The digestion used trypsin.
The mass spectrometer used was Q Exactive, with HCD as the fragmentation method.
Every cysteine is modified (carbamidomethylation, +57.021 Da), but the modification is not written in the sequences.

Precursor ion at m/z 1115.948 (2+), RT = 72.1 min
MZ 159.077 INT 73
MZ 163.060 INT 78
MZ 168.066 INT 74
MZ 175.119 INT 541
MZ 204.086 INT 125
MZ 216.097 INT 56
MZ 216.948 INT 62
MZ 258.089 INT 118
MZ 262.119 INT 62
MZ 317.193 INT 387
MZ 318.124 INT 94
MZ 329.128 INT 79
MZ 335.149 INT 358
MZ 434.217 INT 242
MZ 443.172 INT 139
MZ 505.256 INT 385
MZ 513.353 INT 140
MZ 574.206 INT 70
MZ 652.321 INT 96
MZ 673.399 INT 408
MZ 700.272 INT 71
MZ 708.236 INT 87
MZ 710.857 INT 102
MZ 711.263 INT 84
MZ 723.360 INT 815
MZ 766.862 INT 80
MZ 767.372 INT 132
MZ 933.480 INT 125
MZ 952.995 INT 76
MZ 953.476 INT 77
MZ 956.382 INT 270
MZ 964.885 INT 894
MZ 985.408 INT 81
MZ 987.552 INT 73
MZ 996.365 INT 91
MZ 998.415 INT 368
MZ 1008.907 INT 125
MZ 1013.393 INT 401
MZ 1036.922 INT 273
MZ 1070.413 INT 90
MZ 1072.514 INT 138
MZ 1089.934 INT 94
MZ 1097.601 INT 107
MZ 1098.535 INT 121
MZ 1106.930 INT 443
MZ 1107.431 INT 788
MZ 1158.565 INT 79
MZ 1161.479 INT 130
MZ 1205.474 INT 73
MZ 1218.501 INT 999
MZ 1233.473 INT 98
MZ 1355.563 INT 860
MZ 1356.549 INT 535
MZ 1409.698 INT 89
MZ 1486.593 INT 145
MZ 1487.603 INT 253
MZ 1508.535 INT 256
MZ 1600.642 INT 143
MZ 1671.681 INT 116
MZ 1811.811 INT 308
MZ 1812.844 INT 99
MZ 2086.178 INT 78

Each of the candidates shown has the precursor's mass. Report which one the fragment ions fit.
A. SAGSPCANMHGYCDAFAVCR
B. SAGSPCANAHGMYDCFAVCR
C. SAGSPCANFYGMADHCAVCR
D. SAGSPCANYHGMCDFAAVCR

Candidate A. Compare the matched b and y ions: 21 for A, 12 for B, 11 for C and 15 for D.

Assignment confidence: confident
Peaks accounted for: 175.119: y1 +R, 335.149: y2 +C, 434.217: y3 +V, 505.256: y4 +A, 652.321: y5 +F, 723.360: y6 +A, 998.415: y8 +CD, 1161.479: y9 +Y, 1218.501: y10 +G, 1355.563: y11 +H, 1486.593: y12 +M, 1600.642: y13 +N, 1671.681: y14 +A, 964.885: y16++ +PC, 1036.922: y18++ +GS, 159.077: b2 +SA, 216.097: b3 +G, 1013.393: b10, 1070.413: b11 +G, 1233.473: b12 +Y, 1508.535: b14 +CD, 318.124: y2-NH3, 956.382: y16-NH3++, 996.365: b10-NH3, 1205.474: a12, 1106.930: p-H2O++, 1107.431: p-NH3++, 258.089: int(PC), 329.128: int(PCA), 443.172: int(PCAN), 574.206: int(PCANM), 1487.603: y12 iso1